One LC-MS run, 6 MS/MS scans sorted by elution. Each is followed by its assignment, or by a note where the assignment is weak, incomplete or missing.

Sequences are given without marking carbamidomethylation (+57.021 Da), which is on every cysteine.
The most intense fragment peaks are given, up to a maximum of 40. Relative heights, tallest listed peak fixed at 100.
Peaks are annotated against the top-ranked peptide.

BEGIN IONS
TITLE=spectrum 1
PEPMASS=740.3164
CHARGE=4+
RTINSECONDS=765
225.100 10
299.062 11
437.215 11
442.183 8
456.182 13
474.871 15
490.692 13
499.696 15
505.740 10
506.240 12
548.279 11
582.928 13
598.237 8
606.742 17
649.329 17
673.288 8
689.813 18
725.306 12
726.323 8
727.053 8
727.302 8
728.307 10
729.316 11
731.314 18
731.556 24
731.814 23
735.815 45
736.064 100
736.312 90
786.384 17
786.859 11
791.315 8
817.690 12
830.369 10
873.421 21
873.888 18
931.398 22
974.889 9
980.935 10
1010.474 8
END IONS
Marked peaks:
  225.10 HS internal
  437.22 y8(2+)
  456.18 b7(2+)
  490.69 b8-H2O(2+)
  499.70 b8(2+)
  505.74 y9(2+)
  506.24 y9(2+) isotope
  548.28 y5
  582.93 y17(3+)
  598.24 b10-NH3(2+)
  606.74 b10(2+)
  649.33 y6
  689.81 y13(2+)
  735.82 prec-H2O(4+)
  736.06 prec-NH3(4+)
  736.31 prec-NH3(4+) isotope
  786.38 y7
  786.86 y15(2+)
  830.37 y16(2+)
  873.42 y8
  873.89 y17(2+)
  931.40 y18(2+)
  974.89 b18(2+)
  980.94 y19(2+)
  1010.47 y9
Leading candidate: QGYHHEHSVDSSGHSGSHHSHTTSQGR, carrying a sodium ion in place of a proton (+21.982 Da) at an undetermined site
Reliability: 0.40
Alternative assignments: none in contention
Observed mass: 2957.236 Da

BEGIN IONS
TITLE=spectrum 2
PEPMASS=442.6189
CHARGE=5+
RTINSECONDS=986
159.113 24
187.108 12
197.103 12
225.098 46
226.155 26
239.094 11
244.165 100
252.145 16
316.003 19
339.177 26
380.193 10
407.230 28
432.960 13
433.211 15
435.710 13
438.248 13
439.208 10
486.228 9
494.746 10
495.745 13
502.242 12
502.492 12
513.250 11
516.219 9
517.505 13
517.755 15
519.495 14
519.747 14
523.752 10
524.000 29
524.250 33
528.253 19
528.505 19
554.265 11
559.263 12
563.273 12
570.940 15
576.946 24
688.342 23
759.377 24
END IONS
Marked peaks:
  159.11 a2
  187.11 b2
  197.10 SH-CO internal
  225.10 SH internal
  226.16 y2-H2O
  244.17 y2
  380.19 y7(2+)
  407.23 y3
  435.71 y8-NH3(2+)
  486.23 y9-NH3(2+)
  494.75 y9(2+)
  502.24 y13(3+)
  554.27 y10-H2O(2+)
  563.27 y10(2+)
  576.95 y15(3+)
  688.34 y6
  759.38 y7
Leading candidate: VSHRHSEHIHTQAGSHYPK isolated at M+1
Reliability: 0.75
Alternative assignments: VSHRHSEHIHTQ[Deamidated]AGSHYPK 0.10
Protein: Filaggrin-2 (FLG2, Q5D862)
Organism: Homo sapiens
Observed mass: 2208.058 Da (M+1 peak)

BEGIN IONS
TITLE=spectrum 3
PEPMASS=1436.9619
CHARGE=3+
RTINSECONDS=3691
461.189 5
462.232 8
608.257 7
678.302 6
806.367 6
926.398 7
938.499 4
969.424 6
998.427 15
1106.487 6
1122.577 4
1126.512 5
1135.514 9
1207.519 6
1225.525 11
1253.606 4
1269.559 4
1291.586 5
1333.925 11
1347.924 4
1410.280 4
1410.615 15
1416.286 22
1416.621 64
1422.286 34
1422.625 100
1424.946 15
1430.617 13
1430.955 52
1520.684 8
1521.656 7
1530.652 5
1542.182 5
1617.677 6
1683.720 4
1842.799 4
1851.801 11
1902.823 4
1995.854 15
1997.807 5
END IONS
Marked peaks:
  461.19 b4
  462.23 y4
  608.26 b5
  678.30 y6
  806.37 y7
  926.40 y16(2+)
  969.42 y8
  998.43 y18(2+)
  1106.49 y9
  1207.52 b11-H2O
  1225.53 b11
  1269.56 y10
  1347.92 y37(3+)
  1430.62 prec-H2O(3+)
  1430.96 prec-NH3(3+)
  1530.65 y13
  1542.18 y28(2+)
  1617.68 y14
  1683.72 b15
  1851.80 y16
  1995.85 y18
Leading candidate: EHGHFSSLSQDSAYHSGIQ[Deamidated]SRGSPHSSSSYHYQSEGTER isolated at M+1
Reliability: 0.65
Alternative assignments: EHGHFSSLSQDSAYHSGIQSRGSPHSSSSYHYQSEGTER isolated at M+2 0.25
Protein: Filaggrin (FLG, P20930)
Organism: Homo sapiens
Observed mass: 4307.864 Da (M+1 peak)

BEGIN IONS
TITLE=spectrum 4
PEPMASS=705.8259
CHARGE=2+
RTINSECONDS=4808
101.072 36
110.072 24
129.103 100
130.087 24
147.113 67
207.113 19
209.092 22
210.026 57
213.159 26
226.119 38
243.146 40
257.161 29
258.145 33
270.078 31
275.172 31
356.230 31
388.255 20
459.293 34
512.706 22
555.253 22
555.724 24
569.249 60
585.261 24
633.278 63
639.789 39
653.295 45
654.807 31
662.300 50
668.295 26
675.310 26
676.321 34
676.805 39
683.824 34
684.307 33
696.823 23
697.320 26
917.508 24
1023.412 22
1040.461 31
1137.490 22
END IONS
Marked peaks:
  101.07 immonium Q
  129.10 y1-H2O
  130.09 y1-NH3
  147.11 y1
  226.12 b2-NH3
  243.15 b2
  257.16 y2-H2O
  258.15 y2-NH3
  275.17 y2
  356.23 b3
  388.26 y3
  459.29 y4
  696.82 prec-H2O(2+)
  697.32 prec-NH3(2+)
Leading candidate: NKLEGLEDALQK with an iron(III) ion in place of three protons (+52.911 Da) (unlocalised)
Reliability: 0.90
Alternative assignments: none in contention
Observed mass: 1409.637 Da

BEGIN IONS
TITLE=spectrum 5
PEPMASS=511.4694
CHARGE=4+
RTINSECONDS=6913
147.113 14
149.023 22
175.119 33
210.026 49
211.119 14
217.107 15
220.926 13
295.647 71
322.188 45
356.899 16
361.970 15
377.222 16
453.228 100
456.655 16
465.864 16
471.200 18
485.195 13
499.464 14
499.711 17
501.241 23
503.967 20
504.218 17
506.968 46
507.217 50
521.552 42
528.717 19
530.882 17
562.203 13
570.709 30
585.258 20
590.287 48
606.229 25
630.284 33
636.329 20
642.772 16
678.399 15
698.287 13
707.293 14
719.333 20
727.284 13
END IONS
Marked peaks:
  175.12 y1
  211.12 b2-NH3
  295.65 y4(2+)
  322.19 y2
  453.23 y3
  501.24 b5
  506.97 prec-H2O(4+)
  507.22 prec-NH3(4+)
  528.72 y8(2+)
  530.88 b14(3+)
  570.71 b10(2+)
  585.26 y9(2+)
  590.29 y4
  606.23 b11(2+)
  630.28 b6
  642.77 y10(2+)
  698.29 y11-H2O(2+)
  707.29 y11(2+)
  719.33 y5
Leading candidate: AREGSEEDLDALEHMFR with a calcium ion in place of two protons (+37.947 Da) (unlocalised)
Reliability: 0.90
Alternative assignments: none in contention
Protein: Caspase-14 (CASP14, P31944)
Organism: Homo sapiens
Observed mass: 2041.848 Da

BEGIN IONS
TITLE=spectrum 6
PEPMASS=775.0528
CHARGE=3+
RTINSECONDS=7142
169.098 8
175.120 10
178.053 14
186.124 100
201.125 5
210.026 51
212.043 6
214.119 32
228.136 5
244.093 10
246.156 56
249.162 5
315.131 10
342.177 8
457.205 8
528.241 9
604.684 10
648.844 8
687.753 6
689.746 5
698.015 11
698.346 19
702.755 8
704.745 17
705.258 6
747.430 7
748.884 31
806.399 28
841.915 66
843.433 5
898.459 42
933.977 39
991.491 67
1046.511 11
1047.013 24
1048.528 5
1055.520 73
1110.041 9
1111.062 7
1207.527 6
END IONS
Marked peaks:
  175.12 y1
  186.12 a2
  214.12 b2
  228.14 VQ internal
  244.09 QD internal
  246.16 y2
  315.13 QDA internal
  342.18 b3
  457.21 b4
  528.24 b5
  648.84 y11(2+)
  748.88 y13(2+)
  806.40 y14(2+)
  841.92 y15(2+)
  898.46 y16(2+)
  933.98 y17(2+)
  991.49 y18(2+)
  1046.51 y19-H2O(2+)
  1047.01 y19-NH3(2+)
  1055.52 y19(2+)
Leading candidate: NVQDAIADAEQRGEH[Oxidation]ALKDAR
Reliability: 0.60
Alternative assignments: none in contention
Observed mass: 2322.137 Da

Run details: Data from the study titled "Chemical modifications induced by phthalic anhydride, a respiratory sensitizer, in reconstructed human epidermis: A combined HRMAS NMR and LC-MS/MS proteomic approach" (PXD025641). Derived from Homo sapiens. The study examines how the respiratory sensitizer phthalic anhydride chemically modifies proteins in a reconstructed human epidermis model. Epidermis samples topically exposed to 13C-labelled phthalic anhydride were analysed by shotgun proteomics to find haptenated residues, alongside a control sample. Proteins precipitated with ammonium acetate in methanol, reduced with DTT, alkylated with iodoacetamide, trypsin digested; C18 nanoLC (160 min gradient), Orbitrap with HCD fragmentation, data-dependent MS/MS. Conditions of this sample: material: reconstructed human epidermis. Proteins were proteolysed with trypsin. The data come from Q Exactive HF.